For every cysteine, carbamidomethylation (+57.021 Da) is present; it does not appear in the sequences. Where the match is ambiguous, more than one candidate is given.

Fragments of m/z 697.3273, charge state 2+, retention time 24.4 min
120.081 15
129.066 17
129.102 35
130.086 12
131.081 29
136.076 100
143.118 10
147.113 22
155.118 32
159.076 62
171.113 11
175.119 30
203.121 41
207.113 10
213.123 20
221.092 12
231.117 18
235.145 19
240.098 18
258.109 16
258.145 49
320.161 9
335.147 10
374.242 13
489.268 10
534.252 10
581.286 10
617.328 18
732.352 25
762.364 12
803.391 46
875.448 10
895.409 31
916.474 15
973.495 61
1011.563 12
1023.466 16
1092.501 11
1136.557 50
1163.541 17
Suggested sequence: VMAGCLDINASDK, probability 95%
Modifications: only the fixed ones; Elemental formula: C56H96N16O21S2; Monoisotopic mass: 1392.6377 Da; Precursor mass error: +1.7 ppm; Explained intensity: 20%; Backbone bonds with an ion: 6 of 12; Measured neutral mass: 1392.640 Da; Cleavage: one end was not made by the enzyme
Assigned peaks: 129.102 -> y1-H2O, 130.086 -> y1-NH3, 147.113 -> y1, 203.121 -> a2, 231.117 -> b2, 534.252 -> y5, 762.364 -> y7, 875.448 -> y8, 1092.501 -> y10, 1163.541 -> y11

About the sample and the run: The peptides come from proteins digested with trypsin. Peptides were fragmented with HCD and the spectra were recorded on Q Exactive HF.